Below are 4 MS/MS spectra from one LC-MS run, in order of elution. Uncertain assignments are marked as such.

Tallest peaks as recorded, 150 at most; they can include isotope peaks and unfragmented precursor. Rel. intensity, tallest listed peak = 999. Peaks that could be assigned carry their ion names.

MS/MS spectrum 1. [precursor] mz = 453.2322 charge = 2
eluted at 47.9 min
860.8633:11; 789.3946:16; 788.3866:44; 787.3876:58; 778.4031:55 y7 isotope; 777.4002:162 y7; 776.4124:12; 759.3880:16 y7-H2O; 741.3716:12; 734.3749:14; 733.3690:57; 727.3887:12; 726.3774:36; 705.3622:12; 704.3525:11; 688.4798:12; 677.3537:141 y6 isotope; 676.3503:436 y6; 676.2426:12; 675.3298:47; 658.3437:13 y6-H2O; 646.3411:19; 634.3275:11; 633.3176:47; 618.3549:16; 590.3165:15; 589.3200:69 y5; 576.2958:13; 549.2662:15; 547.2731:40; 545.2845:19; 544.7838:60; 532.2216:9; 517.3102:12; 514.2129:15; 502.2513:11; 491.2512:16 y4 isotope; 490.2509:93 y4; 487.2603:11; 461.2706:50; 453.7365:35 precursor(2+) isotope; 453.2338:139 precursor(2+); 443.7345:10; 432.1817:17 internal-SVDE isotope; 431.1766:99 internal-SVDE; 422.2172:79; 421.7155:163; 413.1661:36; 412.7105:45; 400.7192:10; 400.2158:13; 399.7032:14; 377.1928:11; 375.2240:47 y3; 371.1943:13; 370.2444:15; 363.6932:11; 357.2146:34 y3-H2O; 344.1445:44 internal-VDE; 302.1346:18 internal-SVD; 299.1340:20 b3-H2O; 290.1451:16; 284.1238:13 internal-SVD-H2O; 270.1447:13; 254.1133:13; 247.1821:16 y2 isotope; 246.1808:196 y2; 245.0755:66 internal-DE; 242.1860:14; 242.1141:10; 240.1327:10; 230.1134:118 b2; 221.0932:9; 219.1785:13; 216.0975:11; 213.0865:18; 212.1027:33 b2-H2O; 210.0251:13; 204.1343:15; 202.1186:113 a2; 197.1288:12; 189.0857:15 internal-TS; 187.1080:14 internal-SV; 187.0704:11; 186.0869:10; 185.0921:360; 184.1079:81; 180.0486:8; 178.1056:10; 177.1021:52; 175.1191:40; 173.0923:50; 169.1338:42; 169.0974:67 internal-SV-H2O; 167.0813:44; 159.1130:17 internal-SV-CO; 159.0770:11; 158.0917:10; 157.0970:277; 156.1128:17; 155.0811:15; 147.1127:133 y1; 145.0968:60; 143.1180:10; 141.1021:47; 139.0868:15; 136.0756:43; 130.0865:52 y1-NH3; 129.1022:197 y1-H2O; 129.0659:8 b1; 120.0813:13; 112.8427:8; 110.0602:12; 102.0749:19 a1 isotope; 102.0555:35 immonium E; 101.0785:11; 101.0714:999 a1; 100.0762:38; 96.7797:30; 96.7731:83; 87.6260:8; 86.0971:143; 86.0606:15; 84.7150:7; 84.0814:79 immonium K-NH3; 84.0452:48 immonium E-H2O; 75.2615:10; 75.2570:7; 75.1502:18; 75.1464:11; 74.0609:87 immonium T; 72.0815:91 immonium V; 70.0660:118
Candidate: [+57.0215]-ATSVDEVK [40%]

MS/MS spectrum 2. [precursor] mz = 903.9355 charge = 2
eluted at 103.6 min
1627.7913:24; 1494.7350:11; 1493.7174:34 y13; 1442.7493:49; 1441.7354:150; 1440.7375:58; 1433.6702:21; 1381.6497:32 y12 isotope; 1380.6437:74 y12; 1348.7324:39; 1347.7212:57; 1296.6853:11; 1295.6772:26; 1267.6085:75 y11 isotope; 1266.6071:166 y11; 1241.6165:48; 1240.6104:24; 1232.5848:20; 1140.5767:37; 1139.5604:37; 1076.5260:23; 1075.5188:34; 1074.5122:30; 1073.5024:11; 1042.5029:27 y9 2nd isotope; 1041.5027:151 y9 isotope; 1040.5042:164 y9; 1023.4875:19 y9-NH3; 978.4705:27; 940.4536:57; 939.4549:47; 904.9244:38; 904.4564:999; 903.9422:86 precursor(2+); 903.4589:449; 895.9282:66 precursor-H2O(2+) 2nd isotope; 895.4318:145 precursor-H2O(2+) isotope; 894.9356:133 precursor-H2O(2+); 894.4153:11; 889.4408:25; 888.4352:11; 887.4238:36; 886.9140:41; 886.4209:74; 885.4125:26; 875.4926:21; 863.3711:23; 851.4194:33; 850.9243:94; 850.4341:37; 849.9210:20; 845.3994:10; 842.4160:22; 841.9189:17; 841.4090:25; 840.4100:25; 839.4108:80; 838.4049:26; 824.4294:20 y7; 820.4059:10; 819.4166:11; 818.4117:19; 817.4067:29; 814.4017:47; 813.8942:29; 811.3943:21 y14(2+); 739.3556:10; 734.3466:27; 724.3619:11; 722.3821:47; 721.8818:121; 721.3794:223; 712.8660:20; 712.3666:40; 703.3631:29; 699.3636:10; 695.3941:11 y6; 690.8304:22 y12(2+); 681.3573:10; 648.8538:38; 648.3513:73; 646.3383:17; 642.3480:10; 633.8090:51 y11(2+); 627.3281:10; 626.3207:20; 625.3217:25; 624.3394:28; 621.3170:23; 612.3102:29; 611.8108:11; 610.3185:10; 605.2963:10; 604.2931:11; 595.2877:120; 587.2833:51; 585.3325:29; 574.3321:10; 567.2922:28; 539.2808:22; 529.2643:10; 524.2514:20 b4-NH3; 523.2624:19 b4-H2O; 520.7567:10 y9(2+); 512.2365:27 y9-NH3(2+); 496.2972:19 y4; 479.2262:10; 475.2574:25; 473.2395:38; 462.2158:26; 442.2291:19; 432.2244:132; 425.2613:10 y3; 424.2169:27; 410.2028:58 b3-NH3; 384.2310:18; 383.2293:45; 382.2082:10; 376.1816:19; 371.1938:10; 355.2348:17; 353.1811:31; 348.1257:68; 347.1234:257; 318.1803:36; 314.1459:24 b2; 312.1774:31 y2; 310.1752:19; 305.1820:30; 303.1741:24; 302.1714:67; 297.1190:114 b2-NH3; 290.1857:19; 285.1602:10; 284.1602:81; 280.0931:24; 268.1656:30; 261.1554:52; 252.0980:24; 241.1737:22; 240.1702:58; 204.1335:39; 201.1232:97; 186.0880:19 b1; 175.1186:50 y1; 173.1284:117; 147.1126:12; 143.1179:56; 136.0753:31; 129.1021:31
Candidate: [+57.0215]-QQLNPESEEAQALHR [45%]

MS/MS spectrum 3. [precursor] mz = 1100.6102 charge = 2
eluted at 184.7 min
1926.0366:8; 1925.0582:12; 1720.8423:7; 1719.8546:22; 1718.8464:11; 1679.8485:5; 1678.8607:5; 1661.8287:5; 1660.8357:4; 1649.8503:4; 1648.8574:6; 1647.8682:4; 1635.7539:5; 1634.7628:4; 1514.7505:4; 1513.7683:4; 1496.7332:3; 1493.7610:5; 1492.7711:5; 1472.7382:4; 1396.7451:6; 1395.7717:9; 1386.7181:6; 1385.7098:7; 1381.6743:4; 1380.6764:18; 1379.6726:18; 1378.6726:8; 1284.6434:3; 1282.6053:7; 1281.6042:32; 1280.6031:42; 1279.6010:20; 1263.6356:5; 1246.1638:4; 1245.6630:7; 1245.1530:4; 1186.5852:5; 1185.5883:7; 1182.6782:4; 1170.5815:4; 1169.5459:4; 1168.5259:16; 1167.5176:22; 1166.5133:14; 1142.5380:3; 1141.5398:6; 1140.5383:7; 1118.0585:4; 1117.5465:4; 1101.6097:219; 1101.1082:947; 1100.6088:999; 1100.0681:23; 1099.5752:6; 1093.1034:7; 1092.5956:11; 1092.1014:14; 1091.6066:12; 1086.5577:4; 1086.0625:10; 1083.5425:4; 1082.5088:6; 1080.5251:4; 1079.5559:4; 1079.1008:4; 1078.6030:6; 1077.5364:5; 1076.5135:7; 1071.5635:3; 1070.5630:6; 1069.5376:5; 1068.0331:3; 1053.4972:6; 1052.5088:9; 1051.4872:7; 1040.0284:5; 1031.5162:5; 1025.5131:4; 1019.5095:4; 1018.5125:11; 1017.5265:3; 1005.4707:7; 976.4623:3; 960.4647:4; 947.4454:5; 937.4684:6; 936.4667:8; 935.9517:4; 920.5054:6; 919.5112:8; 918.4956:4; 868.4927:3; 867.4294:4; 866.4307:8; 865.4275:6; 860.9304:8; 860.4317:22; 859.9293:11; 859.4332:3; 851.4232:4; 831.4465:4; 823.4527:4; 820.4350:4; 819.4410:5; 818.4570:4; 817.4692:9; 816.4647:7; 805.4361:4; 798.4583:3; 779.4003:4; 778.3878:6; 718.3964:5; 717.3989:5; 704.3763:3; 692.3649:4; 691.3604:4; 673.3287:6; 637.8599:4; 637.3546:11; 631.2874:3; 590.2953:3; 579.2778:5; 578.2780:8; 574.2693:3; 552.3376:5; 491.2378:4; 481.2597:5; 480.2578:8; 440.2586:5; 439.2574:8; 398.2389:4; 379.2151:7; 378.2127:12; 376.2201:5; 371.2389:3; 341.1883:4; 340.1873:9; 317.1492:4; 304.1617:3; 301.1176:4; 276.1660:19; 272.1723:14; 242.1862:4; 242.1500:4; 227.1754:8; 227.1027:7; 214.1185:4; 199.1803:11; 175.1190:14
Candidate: unassigned

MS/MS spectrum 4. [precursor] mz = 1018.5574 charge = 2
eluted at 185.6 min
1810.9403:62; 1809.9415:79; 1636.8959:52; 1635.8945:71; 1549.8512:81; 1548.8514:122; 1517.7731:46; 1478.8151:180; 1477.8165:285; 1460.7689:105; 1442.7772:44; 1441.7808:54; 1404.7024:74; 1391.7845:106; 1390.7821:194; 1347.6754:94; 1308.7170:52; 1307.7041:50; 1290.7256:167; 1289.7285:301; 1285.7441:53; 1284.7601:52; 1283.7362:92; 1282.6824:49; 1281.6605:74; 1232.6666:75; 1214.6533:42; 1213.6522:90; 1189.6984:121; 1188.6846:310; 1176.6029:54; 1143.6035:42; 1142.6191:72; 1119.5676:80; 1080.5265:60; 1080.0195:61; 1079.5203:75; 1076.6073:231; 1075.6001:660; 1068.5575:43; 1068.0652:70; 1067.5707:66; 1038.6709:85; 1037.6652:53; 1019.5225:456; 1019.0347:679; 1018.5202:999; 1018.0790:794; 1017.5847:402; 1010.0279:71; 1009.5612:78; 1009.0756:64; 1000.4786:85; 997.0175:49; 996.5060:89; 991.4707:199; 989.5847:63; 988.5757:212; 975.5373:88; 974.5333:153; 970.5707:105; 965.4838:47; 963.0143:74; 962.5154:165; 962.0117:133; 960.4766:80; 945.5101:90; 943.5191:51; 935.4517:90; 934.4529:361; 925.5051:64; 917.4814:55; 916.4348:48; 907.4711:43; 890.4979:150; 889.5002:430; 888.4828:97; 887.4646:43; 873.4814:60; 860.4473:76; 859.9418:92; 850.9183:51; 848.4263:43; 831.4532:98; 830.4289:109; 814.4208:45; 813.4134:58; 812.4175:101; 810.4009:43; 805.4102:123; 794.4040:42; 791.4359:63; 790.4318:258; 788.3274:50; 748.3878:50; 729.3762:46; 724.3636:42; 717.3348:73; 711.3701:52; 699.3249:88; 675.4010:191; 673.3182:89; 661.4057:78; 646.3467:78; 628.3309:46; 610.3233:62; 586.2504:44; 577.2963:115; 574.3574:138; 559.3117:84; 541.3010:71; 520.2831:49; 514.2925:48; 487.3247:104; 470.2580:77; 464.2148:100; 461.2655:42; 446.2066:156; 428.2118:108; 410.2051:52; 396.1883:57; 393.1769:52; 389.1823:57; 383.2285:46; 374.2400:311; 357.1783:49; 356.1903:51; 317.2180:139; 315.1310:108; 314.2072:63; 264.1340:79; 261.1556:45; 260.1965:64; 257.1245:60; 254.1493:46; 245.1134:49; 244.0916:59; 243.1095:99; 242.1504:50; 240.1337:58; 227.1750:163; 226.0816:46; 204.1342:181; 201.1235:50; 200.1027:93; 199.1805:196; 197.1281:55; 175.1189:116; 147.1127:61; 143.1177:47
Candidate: not identified

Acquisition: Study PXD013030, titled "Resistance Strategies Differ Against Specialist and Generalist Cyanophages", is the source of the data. The study examines how naturally resistant marine Synechococcus cyanobacteria resist infection by specialist and generalist cyanophages, and whether resistance acts outside the cell (blocking entry) or inside it (arrest during infection). Proteomics was run on cyanobacterial cultures infected with cyanophages, plus an uninfected culture. Sample details: organism: Synechococcus; treatment: cyanophage infection. The digesting enzyme was trypsin. Instrument: Q Exactive, HCD.